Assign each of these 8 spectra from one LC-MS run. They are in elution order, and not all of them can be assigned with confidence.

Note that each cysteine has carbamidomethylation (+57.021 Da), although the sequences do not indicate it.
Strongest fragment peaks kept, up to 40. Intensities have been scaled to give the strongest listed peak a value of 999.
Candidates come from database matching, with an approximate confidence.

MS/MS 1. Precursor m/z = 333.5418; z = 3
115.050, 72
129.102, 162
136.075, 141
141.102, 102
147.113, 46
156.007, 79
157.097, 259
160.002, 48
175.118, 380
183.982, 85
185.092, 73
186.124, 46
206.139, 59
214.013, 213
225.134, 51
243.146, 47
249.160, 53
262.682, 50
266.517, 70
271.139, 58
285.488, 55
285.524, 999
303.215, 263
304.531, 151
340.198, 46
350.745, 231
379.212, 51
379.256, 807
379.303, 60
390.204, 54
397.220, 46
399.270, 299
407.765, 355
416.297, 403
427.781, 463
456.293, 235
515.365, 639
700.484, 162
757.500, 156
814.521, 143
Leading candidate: SPGK(+114.04)VLKR
Probability: 0.99
Calculated mass: 997.6033 Da; Bond coverage: 7 of 7; Residues whose order the peaks leave open: none
Annotation:
| m/z | ion |
|---|---|
| 157.097 | a_2 |
| 175.118 | y_1 |
| 185.092 | b_2 |
| 303.215 | y_2 |
| 304.531 | y_7³⁺ |
| 379.256 | y_5²⁺ |
| 397.220 | int. PGK(+114.04) |
| 399.270 | y_3-NH3 |
| 407.765 | y_6²⁺ |
| 416.297 | y_3 |
| 456.293 | y_7²⁺ |
| 515.365 | y_4 |
| 757.500 | y_5 |
| 814.521 | y_6 |

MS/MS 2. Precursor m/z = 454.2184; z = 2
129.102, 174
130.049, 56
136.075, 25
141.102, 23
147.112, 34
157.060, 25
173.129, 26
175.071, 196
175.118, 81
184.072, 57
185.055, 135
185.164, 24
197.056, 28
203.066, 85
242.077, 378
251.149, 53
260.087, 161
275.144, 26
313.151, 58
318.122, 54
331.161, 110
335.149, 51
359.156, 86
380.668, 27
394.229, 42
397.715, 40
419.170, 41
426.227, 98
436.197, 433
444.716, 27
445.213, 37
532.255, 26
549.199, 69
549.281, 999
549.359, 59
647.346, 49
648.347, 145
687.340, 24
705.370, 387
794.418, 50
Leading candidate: DSGVITCR
Probability: 0.99
Calculated mass: 906.4229 Da; Bond coverage: 6 of 7; Residues whose order the peaks leave open: D1-S2
Annotation:
| m/z | ion |
|---|---|
| 175.071 | a_2 |
| 175.118 | y_1 |
| 185.055 | b_2-H2O |
| 203.066 | b_2 |
| 242.077 | b_3-H2O |
| 260.087 | b_3 |
| 275.144 | y_4²⁺ |
| 318.122 | y_2-NH3 |
| 331.161 | a_4 |
| 335.149 | y_2 |
| 359.156 | b_4 |
| 419.170 | y_3-NH3 |
| 436.197 | y_3 |
| 445.213 | parent-H2O²⁺ |
| 532.255 | y_4-NH3 |
| 549.281 | y_4 |
| 648.347 | y_5 |
| 705.370 | y_6 |

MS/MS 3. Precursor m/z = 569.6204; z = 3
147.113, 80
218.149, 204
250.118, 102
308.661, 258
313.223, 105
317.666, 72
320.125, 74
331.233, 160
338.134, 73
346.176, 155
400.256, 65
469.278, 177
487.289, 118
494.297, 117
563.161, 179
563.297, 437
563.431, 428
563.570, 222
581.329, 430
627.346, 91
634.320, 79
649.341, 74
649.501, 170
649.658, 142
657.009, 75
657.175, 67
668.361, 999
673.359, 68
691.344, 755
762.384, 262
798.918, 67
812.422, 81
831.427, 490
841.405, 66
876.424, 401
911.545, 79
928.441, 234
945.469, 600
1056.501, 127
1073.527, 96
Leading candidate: KALSSM(+15.99)GANYSSYLAK
Probability: 0.99
Calculated mass: 1705.8345 Da; Bond coverage: 13 of 15; Residues whose order the peaks leave open: K1-L3
Annotation:
| m/z | ion |
|---|---|
| 147.113 | y_1 |
| 218.149 | y_2 |
| 308.661 | b_6-H2O²⁺ |
| 313.223 | b_3 |
| 317.666 | b_6²⁺ |
| 320.125 | int. YSS-H2O |
| 331.233 | y_3 |
| 338.134 | int. YSS |
| 346.176 | b_7²⁺ |
| 400.256 | b_4 |
| 469.278 | b_5-H2O |
| 487.289 | b_5 |
| 494.297 | y_4 |
| 581.329 | y_5 |
| 627.346 | b_7-CH4SO |
| 634.320 | b_6 |
| 668.361 | y_6 |
| 691.344 | b_7 |
| 762.384 | b_8 |
| 812.422 | b_9-CH4SO |
| 831.427 | y_7 |
| 876.424 | b_9 |
| 928.441 | y_8-NH3 |
| 945.469 | y_8 |
| 1056.501 | y_10-NH3 |
| 1073.527 | y_10 |

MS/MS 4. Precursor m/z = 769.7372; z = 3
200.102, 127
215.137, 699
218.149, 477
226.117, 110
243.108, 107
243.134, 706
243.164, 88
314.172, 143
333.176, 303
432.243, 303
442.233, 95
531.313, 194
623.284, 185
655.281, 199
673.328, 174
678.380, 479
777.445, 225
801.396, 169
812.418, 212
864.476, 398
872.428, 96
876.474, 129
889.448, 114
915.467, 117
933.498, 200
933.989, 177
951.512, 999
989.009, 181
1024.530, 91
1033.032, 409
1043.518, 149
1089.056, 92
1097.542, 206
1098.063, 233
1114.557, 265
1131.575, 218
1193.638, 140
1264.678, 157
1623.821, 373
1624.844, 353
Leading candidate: IEAQNKPFDAK(+114.04)SSVFVVDAK
Probability: 0.99
Calculated mass: 2306.1907 Da; Bond coverage: 16 of 19; Residues whose order the peaks leave open: P7-D9, A19-K20
Annotation:
| m/z | ion |
|---|---|
| 200.102 | int. AQ |
| 215.137 | a_2 |
| 218.149 | y_2 |
| 243.108 | int. QN |
| 243.134 | b_2 |
| 314.172 | b_3 |
| 333.176 | y_3 |
| 432.243 | y_4 |
| 442.233 | b_4 |
| 531.313 | y_5 |
| 673.328 | int. PFDAK(+114.04) |
| 678.380 | y_6 |
| 777.445 | y_7 |
| 812.418 | y_14²⁺ |
| 864.476 | y_8 |
| 876.474 | y_15²⁺ |
| 933.498 | y_16²⁺ |
| 951.512 | y_9 |
| 989.009 | y_17-NH3²⁺ |
| 1024.530 | y_18-NH3²⁺ |
| 1033.032 | y_18²⁺ |
| 1043.518 | b_9 |
| 1089.056 | y_19-NH3²⁺ |
| 1097.542 | y_19²⁺ |
| 1114.557 | b_10 |
| 1193.638 | y_10 |
| 1264.678 | y_11 |
| 1623.821 | y_14 |

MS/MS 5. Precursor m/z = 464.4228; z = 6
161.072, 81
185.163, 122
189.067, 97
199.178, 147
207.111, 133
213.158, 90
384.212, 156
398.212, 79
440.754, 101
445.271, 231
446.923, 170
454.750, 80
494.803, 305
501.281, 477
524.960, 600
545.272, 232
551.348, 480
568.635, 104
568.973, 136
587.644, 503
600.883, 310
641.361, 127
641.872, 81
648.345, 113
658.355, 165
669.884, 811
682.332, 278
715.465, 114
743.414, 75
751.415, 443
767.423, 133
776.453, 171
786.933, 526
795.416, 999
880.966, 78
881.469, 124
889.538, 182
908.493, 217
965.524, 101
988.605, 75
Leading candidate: FGRYSALIIGMAYGAKRYSYLKPR
Probability: 0.90
Calculated mass: 2780.4948 Da; Bond coverage: 8 of 23; Residues whose order the peaks leave open: F1-A6, G14-R24
Annotation:
| m/z | ion |
|---|---|
| 161.072 | int. GM-CO |
| 189.067 | int. GM |
| 398.212 | b_7²⁺ |
| 446.923 | y_11³⁺ |
| 454.750 | b_8²⁺ |
| 501.281 | y_12³⁺ |
| 524.960 | y_13³⁺ |
| 568.635 | y_14³⁺ |
| 568.973 | y_14³⁺ M+1 |
| 587.644 | y_15³⁺ |
| 669.884 | y_11²⁺ |
| 682.332 | b_6 |
| 751.415 | y_12²⁺ |
| 767.423 | a_7 |
| 786.933 | y_13²⁺ |
| 795.416 | b_7 |
| 880.966 | y_15²⁺ |
| 881.469 | y_15²⁺ M+1 |
| 908.493 | b_8 |

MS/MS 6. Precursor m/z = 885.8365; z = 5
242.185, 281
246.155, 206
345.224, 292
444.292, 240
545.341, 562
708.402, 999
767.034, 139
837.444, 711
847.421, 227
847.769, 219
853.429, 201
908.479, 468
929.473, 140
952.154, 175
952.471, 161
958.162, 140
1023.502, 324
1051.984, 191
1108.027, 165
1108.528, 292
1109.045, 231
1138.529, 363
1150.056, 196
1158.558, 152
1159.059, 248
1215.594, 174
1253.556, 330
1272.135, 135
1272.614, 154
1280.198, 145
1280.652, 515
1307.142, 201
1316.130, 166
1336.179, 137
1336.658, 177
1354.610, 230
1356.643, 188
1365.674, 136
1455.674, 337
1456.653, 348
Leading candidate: IKPGDDEKKYTFESDKGLYQLTINSVTTDDDAEYTVVAR
Probability: 0.90
Calculated mass: 4424.1547 Da; Bond coverage: 15 of 38; Residues whose order the peaks leave open: I1-K2, P3-D15, G17-V26, A38-R39
Annotation:
| m/z | ion |
|---|---|
| 242.185 | b_2 |
| 246.155 | y_2 |
| 345.224 | y_3 |
| 444.292 | y_4 |
| 545.341 | y_5 |
| 708.402 | y_6 |
| 837.444 | y_7 |
| 908.479 | y_8 |
| 1023.502 | y_9 |
| 1138.529 | y_10 |
| 1253.556 | y_11 |
| 1272.614 | y_23²⁺ |
| 1336.658 | y_24²⁺ |
| 1354.610 | y_12 |
| 1455.674 | y_13 |

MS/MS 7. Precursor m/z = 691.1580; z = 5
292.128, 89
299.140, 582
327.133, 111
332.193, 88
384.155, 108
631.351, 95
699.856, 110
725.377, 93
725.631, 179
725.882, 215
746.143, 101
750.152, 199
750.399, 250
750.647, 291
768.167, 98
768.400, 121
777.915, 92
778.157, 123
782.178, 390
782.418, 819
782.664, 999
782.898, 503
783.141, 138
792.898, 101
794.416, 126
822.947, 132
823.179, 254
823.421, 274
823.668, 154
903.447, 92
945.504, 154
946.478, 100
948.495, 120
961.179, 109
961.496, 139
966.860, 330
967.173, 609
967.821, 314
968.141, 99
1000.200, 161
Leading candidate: YYGAVGSTLRLHVM(+15.99)YIGRPVPAMTWFHGQK
Probability: 0.60
Annotation:
| m/z | ion |
|---|---|
| 299.140 | a_2 |
| 327.133 | b_2 |
| 332.193 | y_3 |
| 384.155 | b_3 |
| 699.856 | y_12²⁺ |
| 782.898 | b_14²⁺ |
| 903.447 | y_7 |

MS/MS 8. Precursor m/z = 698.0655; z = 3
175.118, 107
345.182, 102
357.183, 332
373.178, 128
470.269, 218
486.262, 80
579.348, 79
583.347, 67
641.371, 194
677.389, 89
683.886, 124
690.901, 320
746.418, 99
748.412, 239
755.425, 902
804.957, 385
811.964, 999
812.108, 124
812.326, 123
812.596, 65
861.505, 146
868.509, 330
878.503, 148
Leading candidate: QVELIERDEVSLHKKLR
Probability: 0.90
Calculated mass: 2091.1800 Da; Bond coverage: 5 of 16; Residues whose order the peaks leave open: Q1-E3, R7-L16
Annotation:
| m/z | ion |
|---|---|
| 175.118 | y_1 |
| 357.183 | b_3 |
| 470.269 | b_4 |
| 583.347 | b_5 |
| 690.901 | y_11²⁺ |
| 746.418 | y_12-H2O²⁺ |
| 755.425 | y_12²⁺ |
| 811.964 | y_13²⁺ |
| 868.509 | y_14²⁺ |

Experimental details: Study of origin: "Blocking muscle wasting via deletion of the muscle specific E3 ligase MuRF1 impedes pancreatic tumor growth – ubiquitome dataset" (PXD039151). organism=Mus musculus. Tibialis anterior muscles pooled per group (3-6 mice), proteins extracted and trypsin digested, diGly (K-ε-GG) peptides enriched with the PTMScan Ubiquitin Remnant Motif kit, LC-MS/MS on Orbitrap Fusion Lumos. Sample details: material: tibialis anterior muscle (pooled); extract: diGly (K-ε-GG) ubiquitin remnant peptide enrichment. The protease here was trypsin. Spectra from Orbitrap Fusion Lumos, fragmentation method HCD.